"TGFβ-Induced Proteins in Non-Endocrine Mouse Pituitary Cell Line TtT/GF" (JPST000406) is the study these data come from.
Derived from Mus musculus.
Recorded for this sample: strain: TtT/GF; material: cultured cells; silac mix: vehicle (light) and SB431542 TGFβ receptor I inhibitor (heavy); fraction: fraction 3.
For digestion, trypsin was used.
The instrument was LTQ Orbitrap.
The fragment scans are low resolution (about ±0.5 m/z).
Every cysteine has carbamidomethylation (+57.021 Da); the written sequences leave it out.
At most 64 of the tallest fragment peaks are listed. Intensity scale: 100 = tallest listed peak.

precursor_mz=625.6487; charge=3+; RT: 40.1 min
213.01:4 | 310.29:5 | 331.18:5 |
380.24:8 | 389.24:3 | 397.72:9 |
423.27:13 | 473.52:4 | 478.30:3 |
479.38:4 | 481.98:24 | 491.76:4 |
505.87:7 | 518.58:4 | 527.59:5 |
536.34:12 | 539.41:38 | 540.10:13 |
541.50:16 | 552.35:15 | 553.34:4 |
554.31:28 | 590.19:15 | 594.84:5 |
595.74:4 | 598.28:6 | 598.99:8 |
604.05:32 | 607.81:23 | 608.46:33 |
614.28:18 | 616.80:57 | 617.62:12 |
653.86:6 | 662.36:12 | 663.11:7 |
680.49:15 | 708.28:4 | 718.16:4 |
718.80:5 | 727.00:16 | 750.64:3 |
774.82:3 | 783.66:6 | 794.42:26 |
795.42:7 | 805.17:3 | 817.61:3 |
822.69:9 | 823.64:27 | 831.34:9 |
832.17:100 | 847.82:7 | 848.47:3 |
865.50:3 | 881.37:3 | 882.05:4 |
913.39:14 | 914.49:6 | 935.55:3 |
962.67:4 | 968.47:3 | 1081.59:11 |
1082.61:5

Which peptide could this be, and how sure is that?
IVYGHLDDPANQEIER(+6)
Confidence: 99%
Alternatives: nothing close

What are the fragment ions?
310.29 [y2] | 423.27 [y3] | 552.35 [y4] | 680.49 [y5] | 794.42 [y6] | 397.72 [y6^2] | 865.50 [y7] | 962.67 [y8] | 481.98 [y8^2] | 539.41 [y9^2] | 832.17 [y14^2] | 881.37 [y15^2] | 913.39 [b8] | 505.87 [b9^2] | 1081.59 [b10] | 541.50 [b10^2] | 598.28 [b11^2] | 727.00 [b13^2] | 783.66 [b14^2] | 662.36 [b12^2 or y5-H2O] | 553.34 [y4 M+1] | 795.42 [y6 M+1] | 914.49 [b8 M+1] | 1082.61 [b10 M+1]

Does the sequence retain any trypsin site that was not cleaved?
Missed cleavages: none.